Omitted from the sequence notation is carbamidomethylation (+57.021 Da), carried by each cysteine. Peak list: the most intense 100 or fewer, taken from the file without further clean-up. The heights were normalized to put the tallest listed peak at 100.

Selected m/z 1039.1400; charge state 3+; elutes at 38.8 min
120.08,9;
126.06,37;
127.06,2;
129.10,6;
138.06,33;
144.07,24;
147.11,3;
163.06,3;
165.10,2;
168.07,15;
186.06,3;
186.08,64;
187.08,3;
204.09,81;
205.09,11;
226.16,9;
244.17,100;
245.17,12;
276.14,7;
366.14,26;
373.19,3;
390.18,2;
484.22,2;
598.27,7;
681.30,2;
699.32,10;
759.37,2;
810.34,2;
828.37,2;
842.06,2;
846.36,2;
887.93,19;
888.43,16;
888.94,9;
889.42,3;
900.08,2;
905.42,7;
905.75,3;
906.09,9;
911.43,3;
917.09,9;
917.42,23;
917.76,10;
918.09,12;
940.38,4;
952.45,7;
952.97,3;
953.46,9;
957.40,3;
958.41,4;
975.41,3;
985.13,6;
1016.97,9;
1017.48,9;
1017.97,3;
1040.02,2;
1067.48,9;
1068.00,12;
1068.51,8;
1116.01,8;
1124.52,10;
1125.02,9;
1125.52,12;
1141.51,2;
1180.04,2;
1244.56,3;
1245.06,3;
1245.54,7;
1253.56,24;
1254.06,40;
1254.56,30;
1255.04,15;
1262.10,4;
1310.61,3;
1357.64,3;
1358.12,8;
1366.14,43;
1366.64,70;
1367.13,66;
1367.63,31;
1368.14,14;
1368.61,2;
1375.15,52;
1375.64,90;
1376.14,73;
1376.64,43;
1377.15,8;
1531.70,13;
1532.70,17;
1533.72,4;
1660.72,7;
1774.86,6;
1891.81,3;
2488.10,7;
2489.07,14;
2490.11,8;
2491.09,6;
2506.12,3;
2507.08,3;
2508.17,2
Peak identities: 147.11 y1 +K, 244.17 y2 +P, 759.37 y7, 1774.86 y15, 887.93 y15^2+, 952.45 y16^2+ +E, 1016.97 y17^2+ +E, 1124.52 y19^2+ +NT, 1262.10 y21^2+ +FQ, 1310.61 y22^2+ +P, 1375.15 y23^2+ +E, 917.09 y23^3+, 129.10 y1-H2O, 226.16 y2-H2O, 1116.01 y19-NH3^2+, 1180.04 y20-NH3^2+, 2506.12 y21-NH3, 1366.14 y23-H2O^2+, 373.19 internal PFQ, 120.08 Imm-F, 245.17 y2 iso1, 888.43 y15^2+ iso1, 888.94 y15^2+ iso2, 917.42 y23^3+ iso1, 917.76 y23^3+ iso2, 918.09 y23^3+ iso3, 1017.48 y17^2+ iso1, 1125.02 y19^2+ iso1, 1125.52 y19^2+ iso2, 1366.64 y23-H2O^2+ iso1, 1367.13 y23-H2O^2+ iso2, 1367.63 y23-H2O^2+ iso3, 1375.64 y23^2+ iso1, 1376.14 y23^2+ iso2, 1376.64 y23^2+ iso3
Candidates, best first: {"(ac)-PAREPFQNTEEPYENIRNEGQNTDPK": 0.90}
PTMs: acetylation on the N-terminus; Formula: C132H199N39O49; Precursor error: -9.5 ppm; Measured neutral mass: 3114.398 Da

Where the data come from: Sample from Homo sapiens. Fragmentation method: HCD.